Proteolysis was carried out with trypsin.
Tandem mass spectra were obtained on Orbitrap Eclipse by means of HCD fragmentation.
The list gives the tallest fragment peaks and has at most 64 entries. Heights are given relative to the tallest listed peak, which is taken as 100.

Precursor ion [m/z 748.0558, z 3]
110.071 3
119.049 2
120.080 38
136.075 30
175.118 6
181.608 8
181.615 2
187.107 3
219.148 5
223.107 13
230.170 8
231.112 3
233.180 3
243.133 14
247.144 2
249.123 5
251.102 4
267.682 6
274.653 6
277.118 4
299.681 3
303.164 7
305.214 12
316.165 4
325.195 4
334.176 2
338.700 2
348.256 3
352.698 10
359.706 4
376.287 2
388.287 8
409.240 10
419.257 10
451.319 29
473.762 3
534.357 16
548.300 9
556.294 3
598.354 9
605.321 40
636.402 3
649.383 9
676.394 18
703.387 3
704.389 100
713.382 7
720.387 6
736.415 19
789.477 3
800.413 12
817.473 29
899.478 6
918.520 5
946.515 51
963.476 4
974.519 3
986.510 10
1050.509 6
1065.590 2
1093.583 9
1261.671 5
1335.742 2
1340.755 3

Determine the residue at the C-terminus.
K (lysine).

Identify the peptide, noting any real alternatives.
[TMTpro]-NEGVIEFVSYSDM[Oxidation]K[TMTpro] (firm, 99%)

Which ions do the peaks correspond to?
Imm-F	120.080
Imm-Y	136.075
int VS	187.107
int FV-CO	219.148
int SY-CO	223.107
int IE	243.133
int FV	247.144
int EF-CO	249.123
int SY	251.102
y2-CH4SO^2	267.682
int EF	277.118
y2^2	299.681
cleaved tag	305.214
int FVS-H2O	316.165
int FVS	334.176
b1	419.257
y1	451.319
y2-CH4SO	534.357
b2	548.300
y2	598.354
b3	605.321
y3-CH4SO	649.383
a4	676.394
b4	704.389
y3	713.382
y4-CH4SO	736.415
a5	789.477
y4	800.413
b5	817.473
y5-CH4SO	899.478
a6	918.520
b6	946.515
y5	963.476
y6-CH4SO	986.510
y6	1050.509
a7	1065.590
b7	1093.583
b9-H2O	1261.671

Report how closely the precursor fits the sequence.
The m/z calculates to 748.0568, so the error is -1.3 ppm.

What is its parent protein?
Serine/arginine-rich splicing factor 4 (SRSF4, Q08170), residues 141 to 154.

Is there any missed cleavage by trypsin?
No missed sites.